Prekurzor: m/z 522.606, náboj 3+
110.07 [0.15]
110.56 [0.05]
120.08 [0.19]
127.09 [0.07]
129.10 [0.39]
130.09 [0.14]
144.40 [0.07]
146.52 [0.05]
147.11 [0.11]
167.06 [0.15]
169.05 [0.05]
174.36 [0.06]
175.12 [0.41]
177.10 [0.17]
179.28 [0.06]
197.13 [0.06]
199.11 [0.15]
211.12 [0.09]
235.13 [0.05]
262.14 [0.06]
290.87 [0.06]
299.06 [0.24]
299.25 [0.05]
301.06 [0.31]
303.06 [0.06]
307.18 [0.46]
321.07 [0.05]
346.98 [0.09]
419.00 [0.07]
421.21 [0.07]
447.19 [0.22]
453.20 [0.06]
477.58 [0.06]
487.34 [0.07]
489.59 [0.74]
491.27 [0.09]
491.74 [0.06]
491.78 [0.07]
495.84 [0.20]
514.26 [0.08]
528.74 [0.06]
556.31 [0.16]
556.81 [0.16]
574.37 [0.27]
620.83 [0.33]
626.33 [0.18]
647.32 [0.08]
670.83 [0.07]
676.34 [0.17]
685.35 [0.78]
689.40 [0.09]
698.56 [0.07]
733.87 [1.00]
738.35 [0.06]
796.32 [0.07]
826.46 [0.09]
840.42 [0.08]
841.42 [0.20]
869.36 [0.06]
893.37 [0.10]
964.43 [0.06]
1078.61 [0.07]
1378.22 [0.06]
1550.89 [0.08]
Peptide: VPEEERHDSALKR
Certainty: confident, 99%
Modified residues: none
Matched intensity: 46%
Backbone bonds with an ion: 10 of 12
Fragment annotation: 175.12 [y_1+] | 487.34 [y_4+] | 574.37 [y_5+] | 689.40 [y_6+] | 826.46 [y_7+] | 491.78 [y_8++] | 556.31 [y_9++] | 620.83 [y_10++] | 685.35 [y_11++] | 733.87 [y_12++] | 489.59 [y_12+++] | 197.13 [b_2+] | 676.34 [y_11-H2O++] | 110.07 [imm(H)] | 556.81 [y_9++ iso1]

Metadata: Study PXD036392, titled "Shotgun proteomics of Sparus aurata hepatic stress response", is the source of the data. The sample material stems from Sparus aurata. Sample conditions: material: liver; trial: overcrowding; time: 54 days. Digestion protease: trypsin. MS instrument: Q Exactive.